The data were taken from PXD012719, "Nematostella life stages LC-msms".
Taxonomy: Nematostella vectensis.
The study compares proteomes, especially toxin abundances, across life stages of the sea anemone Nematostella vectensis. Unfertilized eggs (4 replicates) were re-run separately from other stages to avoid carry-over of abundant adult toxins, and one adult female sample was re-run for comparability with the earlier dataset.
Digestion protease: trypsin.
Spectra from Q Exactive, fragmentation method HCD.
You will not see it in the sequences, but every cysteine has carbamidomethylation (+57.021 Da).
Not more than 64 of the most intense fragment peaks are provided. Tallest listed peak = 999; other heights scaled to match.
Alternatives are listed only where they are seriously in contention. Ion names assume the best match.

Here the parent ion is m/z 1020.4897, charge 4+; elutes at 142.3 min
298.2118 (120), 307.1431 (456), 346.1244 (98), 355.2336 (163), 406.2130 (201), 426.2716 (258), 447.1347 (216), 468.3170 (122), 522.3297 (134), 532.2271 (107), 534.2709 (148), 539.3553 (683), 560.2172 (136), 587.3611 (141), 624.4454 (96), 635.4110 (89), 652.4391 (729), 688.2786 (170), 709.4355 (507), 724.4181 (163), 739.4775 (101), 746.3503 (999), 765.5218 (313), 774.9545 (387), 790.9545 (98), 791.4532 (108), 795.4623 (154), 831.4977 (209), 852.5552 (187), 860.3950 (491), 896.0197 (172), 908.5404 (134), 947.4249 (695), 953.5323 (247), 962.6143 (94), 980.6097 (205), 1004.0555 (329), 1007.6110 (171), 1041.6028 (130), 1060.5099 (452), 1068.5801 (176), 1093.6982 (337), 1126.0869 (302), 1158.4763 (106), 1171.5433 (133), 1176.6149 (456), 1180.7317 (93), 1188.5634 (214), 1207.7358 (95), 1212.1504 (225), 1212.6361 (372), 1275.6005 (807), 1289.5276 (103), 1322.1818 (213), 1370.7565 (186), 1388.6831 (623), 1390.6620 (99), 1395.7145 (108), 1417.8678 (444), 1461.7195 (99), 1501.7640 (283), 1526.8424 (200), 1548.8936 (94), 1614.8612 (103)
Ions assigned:
y5: 587.3611
y6: 724.4181
y7: 795.4623
y8: 908.5404
y9: 1007.6110
y11: 1207.7358
y13: 1417.8678
y13++: 709.4355
y14: 1548.8936
y14++: 774.9545
y15++: 831.4977
y16++: 896.0197
y17++: 953.5323
y18++: 1004.0555
y19++: 1068.5801
y20++: 1126.0869
y21++: 1176.6149
y22++: 1212.1504
y24++: 1322.1818
y25++: 1395.7145
b4: 447.1347
b5: 560.2172
b7: 688.2786
b12: 1158.4763
b13: 1289.5276
a5: 532.2271
internal-TDE: 346.1244
Rank 1: SDEDLGAGDQGLMFGYATDETDELMPLTVVLAHGLNKR
Estimated confidence: 99%
PTMs: none
Molecular formula: C175H276N46O62S2
Monoisotopic mass: 4077.9300 Da
Mass error: -0.1 ppm
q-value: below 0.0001
Species: Nematostella vectensis
Probable second peptide in the scan: AIIQLILSQLSNPDQVCK (2+), giving b3 298.2118, y2 307.1431, y3 406.2130, b4 426.2716, y4 534.2709, b5 539.3553, b6 652.4391, y6 746.3503, b7 765.5218, b8 852.5552, y7 860.3950, y8 947.4249, b9 980.6097, y9 1060.5099, b10 1093.6982, b11 1180.7317, y10 1188.5634, y11 1275.6005, y12 1388.6831, y13 1501.7640, y14 1614.8612